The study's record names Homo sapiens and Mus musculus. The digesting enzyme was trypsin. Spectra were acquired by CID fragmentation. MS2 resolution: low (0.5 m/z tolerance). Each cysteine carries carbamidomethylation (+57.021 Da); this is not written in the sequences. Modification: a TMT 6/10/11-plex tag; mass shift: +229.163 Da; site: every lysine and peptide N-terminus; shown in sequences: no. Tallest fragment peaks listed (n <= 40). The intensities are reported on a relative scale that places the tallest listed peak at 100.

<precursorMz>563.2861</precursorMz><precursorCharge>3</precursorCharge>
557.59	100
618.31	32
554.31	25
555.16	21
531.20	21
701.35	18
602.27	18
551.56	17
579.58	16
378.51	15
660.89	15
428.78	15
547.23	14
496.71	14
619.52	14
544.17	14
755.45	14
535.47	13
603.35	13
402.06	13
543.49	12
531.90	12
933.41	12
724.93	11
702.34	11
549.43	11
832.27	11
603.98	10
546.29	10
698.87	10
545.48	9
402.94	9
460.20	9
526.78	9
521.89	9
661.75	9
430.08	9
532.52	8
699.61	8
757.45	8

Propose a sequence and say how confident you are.
NEEVMTHSGLWR (prob. 99%)

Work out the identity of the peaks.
{"y(6)^2": 378.51, "y(7)^2": 428.78, "b(7)-18^2": 526.78, "y(4)": 531.20, "precursor-18^3": 557.59, "b(3)": 602.27, "y(5)": 618.31, "b(4)": 701.35, "y(6)": 755.45, "b(11)^2": 757.45, "b(6)": 933.41}